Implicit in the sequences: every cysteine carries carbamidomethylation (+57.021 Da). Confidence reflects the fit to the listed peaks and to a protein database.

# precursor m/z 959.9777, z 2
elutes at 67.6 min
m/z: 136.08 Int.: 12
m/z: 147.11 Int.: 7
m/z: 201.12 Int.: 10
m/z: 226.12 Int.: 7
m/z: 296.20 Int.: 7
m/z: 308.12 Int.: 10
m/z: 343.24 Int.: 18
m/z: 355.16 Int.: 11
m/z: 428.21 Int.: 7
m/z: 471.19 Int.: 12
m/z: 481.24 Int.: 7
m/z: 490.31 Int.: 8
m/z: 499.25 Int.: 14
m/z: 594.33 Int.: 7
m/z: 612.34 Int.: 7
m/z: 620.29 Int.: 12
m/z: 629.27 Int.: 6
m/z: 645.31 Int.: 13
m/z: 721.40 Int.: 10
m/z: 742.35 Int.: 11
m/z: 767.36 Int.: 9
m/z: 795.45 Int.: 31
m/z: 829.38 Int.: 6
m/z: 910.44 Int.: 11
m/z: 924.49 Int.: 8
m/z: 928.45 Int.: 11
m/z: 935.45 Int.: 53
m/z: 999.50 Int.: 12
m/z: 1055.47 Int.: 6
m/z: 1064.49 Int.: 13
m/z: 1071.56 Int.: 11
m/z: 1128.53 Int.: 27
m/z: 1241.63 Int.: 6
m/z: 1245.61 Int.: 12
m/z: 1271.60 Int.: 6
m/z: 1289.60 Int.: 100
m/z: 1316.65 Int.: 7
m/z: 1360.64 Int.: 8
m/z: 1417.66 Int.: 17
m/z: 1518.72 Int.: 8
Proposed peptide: LSLSTGAPQEPAFSGEEAK
Posterior probability: 99%
Elemental formula: C83H131N21O31 | Calculated monoisotopic mass: 1917.9320 Da | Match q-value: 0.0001 | From protein: Lysine-specific demethylase 4B (KDM4B, O94953) | Position in protein: 1038-1056 | Species: Homo sapiens | Measured neutral mass: 1917.941 Da | Residues whose order the peaks leave open: L1-S2, L3-T5, P8-Q9, P11-A12, S14-A18
Ion assignments:
m/z: 136.08 Int.: 12 = ?
m/z: 147.11 Int.: 7 = y1
m/z: 201.12 Int.: 10 = b2
m/z: 226.12 Int.: 7 = PQ internal
m/z: 296.20 Int.: 7 = b3-H2O
m/z: 308.12 Int.: 10 = ?
m/z: 343.24 Int.: 18 = ?
m/z: 355.16 Int.: 11 = PQE internal
m/z: 428.21 Int.: 7 = ?
m/z: 471.19 Int.: 12 = ?
m/z: 481.24 Int.: 7 = ?
m/z: 490.31 Int.: 8 = ?
m/z: 499.25 Int.: 14 = ?
m/z: 594.33 Int.: 7 = ?
m/z: 612.34 Int.: 7 = b7-H2O
m/z: 620.29 Int.: 12 = y6
m/z: 629.27 Int.: 6 = ?
m/z: 645.31 Int.: 13 = y12 2+
m/z: 721.40 Int.: 10 = ?
m/z: 742.35 Int.: 11 = ?
m/z: 767.36 Int.: 9 = y7
m/z: 795.45 Int.: 31 = ?
m/z: 829.38 Int.: 6 = ?
m/z: 910.44 Int.: 11 = ?
m/z: 924.49 Int.: 8 = ?
m/z: 928.45 Int.: 11 = ?
m/z: 935.45 Int.: 53 = y9
m/z: 999.50 Int.: 12 = ?
m/z: 1055.47 Int.: 6 = ?
m/z: 1064.49 Int.: 13 = y10
m/z: 1071.56 Int.: 11 = ?
m/z: 1128.53 Int.: 27 = ?
m/z: 1241.63 Int.: 6 = ?
m/z: 1245.61 Int.: 12 = ?
m/z: 1271.60 Int.: 6 = y12-H2O
m/z: 1289.60 Int.: 100 = y12
m/z: 1316.65 Int.: 7 = ?
m/z: 1360.64 Int.: 8 = y13
m/z: 1417.66 Int.: 17 = y14
m/z: 1518.72 Int.: 8 = ?

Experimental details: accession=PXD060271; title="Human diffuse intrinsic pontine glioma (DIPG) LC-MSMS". The sample was prepared from Homo sapiens. Protease: trypsin. These are HCD spectra acquired on Q Exactive HF.